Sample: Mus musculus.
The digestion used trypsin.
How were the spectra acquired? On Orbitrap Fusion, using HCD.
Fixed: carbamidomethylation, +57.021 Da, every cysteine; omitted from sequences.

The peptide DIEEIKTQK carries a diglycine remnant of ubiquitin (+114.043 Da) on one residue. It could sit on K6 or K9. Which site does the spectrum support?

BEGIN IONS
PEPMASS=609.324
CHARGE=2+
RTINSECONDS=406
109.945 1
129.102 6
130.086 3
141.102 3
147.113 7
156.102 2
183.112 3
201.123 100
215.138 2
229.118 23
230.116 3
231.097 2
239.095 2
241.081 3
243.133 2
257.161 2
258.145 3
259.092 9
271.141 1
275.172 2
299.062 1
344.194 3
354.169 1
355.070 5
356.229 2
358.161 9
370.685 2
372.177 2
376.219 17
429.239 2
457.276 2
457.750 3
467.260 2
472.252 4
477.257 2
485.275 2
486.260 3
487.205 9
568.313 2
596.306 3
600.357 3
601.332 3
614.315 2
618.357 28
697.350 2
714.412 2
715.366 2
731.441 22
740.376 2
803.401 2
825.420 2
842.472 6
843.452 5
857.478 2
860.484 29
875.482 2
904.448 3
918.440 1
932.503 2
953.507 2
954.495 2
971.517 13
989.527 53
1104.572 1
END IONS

Modification at K6 explains y1+ at 147.113, y2+ at 275.172 and y3+ at 376.219; modification at K9 does not. The modification lies on K6, hence DIEEIK[GG]TQK.

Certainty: 99%
Ions assigned: 129.102 = y1-H2O+ | 130.086 = y1-NH3+ | 147.113 = y1+ | 201.123 = a2+ | 215.138 = internal IE-CO | 229.118 = b2+ | 230.116 = internal TQ | 231.097 = internal EE-CO | 241.081 = internal EE-H2O | 243.133 = internal IE | 257.161 = y2-H2O+ | 258.145 = y2-NH3+ | 259.092 = internal EE | 275.172 = y2+ | 344.194 = internal K[GG]T | 354.169 = internal IEE-H2O | 356.229 = internal IK[GG] | 358.161 = b3+ | 372.177 = internal IEE | 376.219 = y3+ | 457.276 = internal IK[GG]T | 467.260 = internal EIK[GG]-H2O | 472.252 = internal K[GG]TQ | 485.275 = internal EIK[GG] | 486.260 = y7-H2O++ | 487.205 = b4+ | 601.332 = y4-NH3+ | 614.315 = internal EEIK[GG] | 618.357 = y4+ | 714.412 = y5-NH3+ | 731.441 = y5+ | 842.472 = y6-H2O+ | 843.452 = y6-NH3+ | 860.484 = y6+ | 971.517 = y7-H2O+ | 989.527 = y7+